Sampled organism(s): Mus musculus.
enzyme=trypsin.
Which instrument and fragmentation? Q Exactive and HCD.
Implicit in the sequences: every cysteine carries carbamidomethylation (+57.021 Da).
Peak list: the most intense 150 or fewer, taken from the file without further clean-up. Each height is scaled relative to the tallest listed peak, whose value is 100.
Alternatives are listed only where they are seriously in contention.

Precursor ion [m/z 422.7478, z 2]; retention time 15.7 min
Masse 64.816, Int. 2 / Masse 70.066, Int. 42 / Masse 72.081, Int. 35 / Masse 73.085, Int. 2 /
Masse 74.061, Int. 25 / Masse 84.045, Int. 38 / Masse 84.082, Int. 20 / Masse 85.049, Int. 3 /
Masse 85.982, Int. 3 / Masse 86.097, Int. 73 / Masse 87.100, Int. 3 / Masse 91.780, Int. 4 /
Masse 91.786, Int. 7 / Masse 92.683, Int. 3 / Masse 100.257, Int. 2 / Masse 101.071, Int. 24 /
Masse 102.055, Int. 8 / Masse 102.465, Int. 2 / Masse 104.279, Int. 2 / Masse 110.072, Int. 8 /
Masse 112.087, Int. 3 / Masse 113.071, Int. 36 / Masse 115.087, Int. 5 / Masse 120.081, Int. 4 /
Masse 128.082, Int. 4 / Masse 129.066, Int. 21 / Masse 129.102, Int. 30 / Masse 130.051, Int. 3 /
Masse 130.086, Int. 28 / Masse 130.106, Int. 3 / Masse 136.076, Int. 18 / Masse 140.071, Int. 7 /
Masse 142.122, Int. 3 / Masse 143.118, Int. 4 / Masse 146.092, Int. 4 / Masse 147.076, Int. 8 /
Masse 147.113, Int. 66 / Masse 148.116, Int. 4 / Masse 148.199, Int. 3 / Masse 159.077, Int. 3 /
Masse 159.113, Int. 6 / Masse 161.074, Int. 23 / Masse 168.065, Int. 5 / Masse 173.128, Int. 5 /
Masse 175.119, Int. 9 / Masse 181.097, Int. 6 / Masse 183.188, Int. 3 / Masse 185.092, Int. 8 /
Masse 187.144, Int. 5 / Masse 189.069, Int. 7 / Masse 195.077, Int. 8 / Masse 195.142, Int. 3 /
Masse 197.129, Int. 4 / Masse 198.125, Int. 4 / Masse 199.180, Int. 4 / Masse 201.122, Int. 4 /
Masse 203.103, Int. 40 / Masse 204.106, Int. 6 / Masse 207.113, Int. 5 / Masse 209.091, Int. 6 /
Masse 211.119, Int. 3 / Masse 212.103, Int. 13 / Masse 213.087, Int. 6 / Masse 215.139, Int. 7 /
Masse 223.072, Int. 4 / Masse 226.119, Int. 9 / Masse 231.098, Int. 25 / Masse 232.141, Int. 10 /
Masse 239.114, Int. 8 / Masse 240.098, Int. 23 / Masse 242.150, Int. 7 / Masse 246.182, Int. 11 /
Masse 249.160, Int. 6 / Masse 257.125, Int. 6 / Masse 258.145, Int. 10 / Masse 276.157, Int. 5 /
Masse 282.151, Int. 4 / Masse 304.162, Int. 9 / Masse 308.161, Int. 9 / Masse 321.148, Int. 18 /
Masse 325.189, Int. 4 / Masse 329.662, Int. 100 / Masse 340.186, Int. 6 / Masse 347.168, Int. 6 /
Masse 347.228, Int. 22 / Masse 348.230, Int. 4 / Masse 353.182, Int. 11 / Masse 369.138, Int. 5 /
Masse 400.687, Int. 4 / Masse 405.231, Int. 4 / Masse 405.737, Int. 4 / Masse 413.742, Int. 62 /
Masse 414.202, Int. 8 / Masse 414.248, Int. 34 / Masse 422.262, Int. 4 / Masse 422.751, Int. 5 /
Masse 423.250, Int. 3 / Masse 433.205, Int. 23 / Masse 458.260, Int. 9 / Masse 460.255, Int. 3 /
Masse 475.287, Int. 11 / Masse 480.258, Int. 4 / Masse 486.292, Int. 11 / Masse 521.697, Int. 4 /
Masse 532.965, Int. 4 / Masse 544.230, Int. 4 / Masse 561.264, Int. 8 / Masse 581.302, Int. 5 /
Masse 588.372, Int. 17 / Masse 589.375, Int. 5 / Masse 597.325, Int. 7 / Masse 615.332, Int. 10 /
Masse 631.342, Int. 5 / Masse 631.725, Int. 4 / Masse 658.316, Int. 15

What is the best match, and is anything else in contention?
{"QQLQTVK": "99%"}

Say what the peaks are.
72.081 imm(V), 73.085 imm(V) isotope, 74.061 imm(T), 84.045 imm(Q-NH3), 84.082 imm(K-NH3), 85.049 imm(Q-NH3) isotope, 86.097 imm(L/I), 87.100 imm(L/I) isotope, 101.071 a1, 129.102 y1-H2O, 130.086 y1-NH3, 130.106 y1-H2O isotope, 147.113 y1, 148.116 y1 isotope, 239.114 b2-H2O, 240.098 b2-NH3, 246.182 y2, 257.125 b2, 347.228 y3, 348.230 y3 isotope, 353.182 b3-NH3, 413.742 prec-H2O++, 414.248 prec-H2O++ isotope, 422.751 prec++, 423.250 prec++ isotope, 458.260 y4-NH3, 475.287 y4, 480.258 b4-H2O, 581.302 b5-H2O, 588.372 y5, 589.375 y5 isotope

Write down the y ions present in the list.
y1, y2, y3, y4 and y5.

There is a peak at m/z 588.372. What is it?
Assignment for m/z 588.372: y5, i.e. the last 5 residues (LQTVK), charge 1+.